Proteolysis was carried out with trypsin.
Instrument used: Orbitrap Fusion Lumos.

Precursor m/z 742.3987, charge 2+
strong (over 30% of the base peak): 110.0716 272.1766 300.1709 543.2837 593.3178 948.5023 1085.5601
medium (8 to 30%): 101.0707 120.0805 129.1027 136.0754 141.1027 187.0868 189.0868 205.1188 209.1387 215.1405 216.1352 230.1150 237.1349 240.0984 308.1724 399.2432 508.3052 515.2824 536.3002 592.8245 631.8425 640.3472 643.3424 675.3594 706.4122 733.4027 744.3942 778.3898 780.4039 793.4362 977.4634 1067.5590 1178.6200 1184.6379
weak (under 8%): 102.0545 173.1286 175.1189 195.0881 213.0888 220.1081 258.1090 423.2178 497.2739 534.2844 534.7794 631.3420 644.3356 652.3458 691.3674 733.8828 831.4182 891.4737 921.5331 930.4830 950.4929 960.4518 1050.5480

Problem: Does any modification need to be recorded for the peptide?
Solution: Modifications to report: none.

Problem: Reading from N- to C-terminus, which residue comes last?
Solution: That is valine (V).

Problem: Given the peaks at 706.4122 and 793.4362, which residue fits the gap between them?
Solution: The spacing comes out at 87.0240. That corresponds to serine (S), residue mass 87.0320.

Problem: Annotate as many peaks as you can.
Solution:
205.1188 → y2 +SV
691.3674 → y6
778.3898 → y7 +S
891.4737 → y8 +L
948.5023 → y9 +G
1085.5601 → y10 +H
543.2837 → y10^2
1184.6379 → y11 +V
592.8245 → y11^2
300.1709 → b2 +LW
399.2432 → b3 +V
536.3002 → b4 +H
593.3178 → b5 +G
706.4122 → b6 +L
793.4362 → b7 +S
921.5331 → b8 +K
1178.6200 → b10 +EQ
640.3472 → b11^2 +T
930.4830 → y9-18
1067.5590 → y10-18
534.2844 → y10-18^2
534.7794 → y10-17^2
631.3420 → b11-18^2
631.8425 → b11-17^2
675.3594 → b12-17^2
272.1766 → a2
508.3052 → a4
733.4027 → precursor-18^2
733.8828 → precursor-17^2
189.0868 → int. TS
195.0881 → int. HG
209.1387 → int. VH-28
216.1352 → int. SK
230.1150 → int. QT
237.1349 → int. VH
240.0984 → int. EQ-18
258.1090 → int. EQ
308.1724 → int. HGL
423.2178 → int. WVH
101.0707 → Imm-Q
102.0545 → Imm-E
110.0716 → Imm-H

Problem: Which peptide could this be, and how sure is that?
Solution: LWVHGLSKEQTSV
Reliability: high, 99%

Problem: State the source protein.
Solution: Semenogelin-1 (SEMG1, P04279), residues 166 to 178.

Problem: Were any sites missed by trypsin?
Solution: The missed-cleavage count is 1, with no cut after K8.

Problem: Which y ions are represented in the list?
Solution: y2, y6, y7, y8, y9, y10 and y11.

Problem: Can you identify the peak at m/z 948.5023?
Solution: Ion y9 is the peak at m/z 948.5023: the last 9 residues (GLSKEQTSV), charge 1+.